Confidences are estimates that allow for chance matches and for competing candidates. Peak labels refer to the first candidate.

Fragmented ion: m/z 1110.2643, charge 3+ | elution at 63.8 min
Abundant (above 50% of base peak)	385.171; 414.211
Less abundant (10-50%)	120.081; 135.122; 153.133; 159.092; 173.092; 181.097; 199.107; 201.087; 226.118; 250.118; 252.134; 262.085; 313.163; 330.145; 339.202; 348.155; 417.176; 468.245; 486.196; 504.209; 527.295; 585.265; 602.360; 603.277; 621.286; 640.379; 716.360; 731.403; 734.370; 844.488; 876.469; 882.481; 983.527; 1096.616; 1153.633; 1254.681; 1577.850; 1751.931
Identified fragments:
120.081	imm F
135.122	y1-H2O
153.133	y1
173.092	a2
181.097	int PT-H2O
199.107	int PT
201.087	b2
226.118	int PQ
262.085	int TC(cam)
313.163	y2
330.145	b3-H2O
339.202	int PQI
348.155	b3
385.171	int PTAD
414.211	y3
417.176	b4-H2O
468.245	int EPQI
504.209	b5-H2O
527.295	y4
603.277	b6-H2O
621.286	b6
640.379	y5
716.360	b7-H2O
734.370	b7
876.469	y16²⁺
882.481	y7
983.527	y8
1096.616	y9
1153.633	y10
1254.681	y11
1577.850	b14
1751.931	y16
Best hit: EAFSSVIIK(+6)EPQIEPTADLTGITNQLITC(cam)K(+6)
Confidence: confident
Elemental formula: C134[13C]12H242N36O49S | Calculated mass: 3327.7675 Da | Precursor mass error: +1.1 ppm | Backbone bonds with an ion: 15 of 29 | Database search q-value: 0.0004 | Protein: Titin (Ttn, A2ASS6) | Protein's organism: Mus musculus | Neutral mass: 3327.771 Da | Residues whose order the peaks leave open: E1-A2, S4-V6, I8-E14, P15-L19, N24-Q25

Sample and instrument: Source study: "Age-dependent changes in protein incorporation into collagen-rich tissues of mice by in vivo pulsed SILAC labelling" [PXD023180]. This one is from Mus musculus. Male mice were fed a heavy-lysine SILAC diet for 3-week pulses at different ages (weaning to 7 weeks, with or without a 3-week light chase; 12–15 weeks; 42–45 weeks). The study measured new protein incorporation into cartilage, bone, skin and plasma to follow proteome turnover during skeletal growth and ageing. Proteins were proteolysed with trypsin. The data were collected using HCD fragmentation.